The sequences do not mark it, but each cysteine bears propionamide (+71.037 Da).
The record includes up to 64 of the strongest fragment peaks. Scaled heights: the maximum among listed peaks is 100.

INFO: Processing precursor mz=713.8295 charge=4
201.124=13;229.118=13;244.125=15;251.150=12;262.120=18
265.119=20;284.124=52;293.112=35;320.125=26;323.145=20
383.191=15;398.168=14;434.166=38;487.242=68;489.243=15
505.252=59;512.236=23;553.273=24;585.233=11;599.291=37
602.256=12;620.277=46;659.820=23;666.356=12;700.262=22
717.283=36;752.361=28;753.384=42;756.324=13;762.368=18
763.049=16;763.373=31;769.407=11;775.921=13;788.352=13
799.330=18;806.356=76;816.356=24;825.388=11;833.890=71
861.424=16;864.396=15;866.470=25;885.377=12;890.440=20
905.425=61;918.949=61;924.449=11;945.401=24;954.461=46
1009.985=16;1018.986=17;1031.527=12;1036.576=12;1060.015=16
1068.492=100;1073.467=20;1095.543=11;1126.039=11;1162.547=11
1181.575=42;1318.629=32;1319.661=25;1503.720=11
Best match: DGFNPADVEAGLYGQHLYVWDW(ox)QR
Certainty: 70%
Peaks accounted for:
505.252  y3
620.277  y4
806.356  y5
905.425  y6
1068.492  y7
1181.575  y8
1318.629  y9
659.820  y9++
1503.720  y11
752.361  y11++
833.890  y12++
890.440  y13++
918.949  y14++
954.461  y15++
1018.986  y16++
1126.039  y18++
320.125  b3
434.166  b4
602.256  b6
717.283  b7
816.356  b8
945.401  b9
1073.467  b11
487.242  y3-H2O
788.352  y5-H2O
825.388  y12-NH3++
1009.985  y16-H2O++
1060.015  y17-NH3++
585.233  b6-NH3
700.262  b7-NH3
799.330  b8-NH3
201.124  internal-VE-CO
229.118  internal-VE
251.150  internal-HL
262.120  internal-FN
284.124  internal-PAD
323.145  internal-GQH
383.191  internal-PADV
398.168  internal-NPAD
512.236  internal-PADVE

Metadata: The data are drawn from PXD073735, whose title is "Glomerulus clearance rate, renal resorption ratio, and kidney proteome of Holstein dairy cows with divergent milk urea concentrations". Source organism: Bos taurus. The protein sample was treated with trypsin for digestion. Run on Q Exactive HF.